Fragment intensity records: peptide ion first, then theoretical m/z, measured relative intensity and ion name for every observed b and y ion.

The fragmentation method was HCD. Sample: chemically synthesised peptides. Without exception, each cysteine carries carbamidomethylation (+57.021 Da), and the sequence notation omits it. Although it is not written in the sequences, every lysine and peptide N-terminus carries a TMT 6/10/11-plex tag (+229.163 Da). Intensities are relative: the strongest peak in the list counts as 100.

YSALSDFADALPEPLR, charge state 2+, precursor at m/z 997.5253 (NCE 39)
175.119 46 y1
288.203 2 y2
385.256 91 y3
393.234 60 b1
480.266 48 b2
514.298 2 y4
551.303 55 b3
611.351 32 y5
664.387 32 b4
724.435 9 y6
751.419 11 b5
795.472 100 y7
866.446 44 b6
910.499 6 y8
981.536 5 y9
1013.514 8 b7
1084.551 5 b8
1128.605 30 y10
1199.578 30 b9
1243.632 6 y11
1270.615 15 b10
1330.664 13 y12
1383.699 8 b11
1443.748 6 y13
1514.785 5 y14
1601.817 7 y15
1609.795 1 b13

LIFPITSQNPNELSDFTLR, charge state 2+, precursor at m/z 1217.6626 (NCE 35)
175.119 11 y1
288.203 3 y2
343.254 89 b1
389.251 3 y3
456.338 100 b2
536.319 46 y4
603.407 77 b3
651.346 4 y5
700.460 6 b4
738.378 6 y6
813.544 13 b5
851.462 10 y7
914.591 8 b6
980.505 3 y8
989.997 1 y17^2
1001.623 3 b7
1094.548 3 y9
1129.682 5 b8
1191.600 24 y10
1243.725 11 b9
1305.643 9 y11
1433.702 4 y12
1520.734 10 y13
1583.863 1 b12
1621.782 13 y14
1734.866 3 y15
1831.918 38 y16
1899.006 2 b15
1978.987 13 y17

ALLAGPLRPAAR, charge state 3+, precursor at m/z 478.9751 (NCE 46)
175.119 69 y1
207.627 3 y4^2
246.156 6 y2
285.677 2 y5^2
301.207 79 b1
317.193 8 y3
390.746 3 y7^2
414.246 58 y4
414.291 100 b2
419.256 4 y8^2
454.775 4 y9^2
511.317 9 y10^2
527.375 79 b3
559.866 2 b9^2
567.859 5 y11^2
595.385 1 b10^2
598.413 30 b4
655.434 48 b5
780.484 1 y7
837.505 3 y8
908.542 4 y9
1021.627 2 y10

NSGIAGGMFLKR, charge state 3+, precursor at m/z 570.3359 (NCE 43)
175.119 100 y1
266.692 3 y2^2
323.234 4 y3^2
344.213 35 b1
396.768 7 y4^2
431.245 23 b2
462.289 4 y5^2
488.267 80 b3
490.799 4 y6^2
519.310 11 y7^2
532.377 4 y2
554.829 16 y8^2
601.351 53 b4
611.371 4 y9^2
639.881 11 y10^2
645.461 4 y3
672.388 17 b5
683.397 19 y11^2
729.409 13 b6
767.944 19 b11^2
786.431 52 b7
792.529 5 y4
917.471 18 b8
980.591 4 y6
1037.613 18 y7
1064.540 8 b9
1108.650 23 y8
1177.624 3 b10
1278.755 3 y10
1365.787 3 y11

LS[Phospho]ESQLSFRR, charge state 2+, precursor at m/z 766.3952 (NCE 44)
175.119 100 y1
331.220 2 y2
343.254 30 b1
403.735 1 y6^2
447.251 1 y7^2
678.405 2 y5

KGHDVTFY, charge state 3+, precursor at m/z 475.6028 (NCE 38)
182.081 14 y1
322.728 2 b2^2
329.150 5 y2
391.258 12 b3^2
448.771 100 b4^2
498.306 14 b5^2
548.829 8 b6^2

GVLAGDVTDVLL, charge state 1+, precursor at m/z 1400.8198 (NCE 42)
287.192 72 b1
386.260 100 b2
499.344 58 b3
570.381 25 b4
627.403 11 b5
742.430 63 b6
841.498 5 b7
942.546 2 b8
1057.573 14 b9

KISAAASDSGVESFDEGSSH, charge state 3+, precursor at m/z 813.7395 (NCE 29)
156.077 93 y1
243.109 37 y2
330.141 12 y3
350.760 6 b2^2
387.162 24 y4
394.276 10 b3^2
429.794 16 b4^2
465.313 31 b5^2
500.831 41 b6^2
516.205 37 y5
544.347 20 b7^2
587.428 7 b1
601.861 100 b8^2
631.232 16 y6
645.377 35 b9^2
673.888 71 b10^2
723.422 69 b11^2
778.300 11 y7
787.943 79 b12^2
831.459 30 b13^2
865.332 28 y8
904.993 16 b14^2
962.507 62 b15^2
994.375 26 y9
1027.028 25 b16^2
1055.539 20 b17^2
1093.443 7 y10
1099.055 24 b18^2
1142.571 44 b19^2
1150.465 12 y11
1237.497 16 y12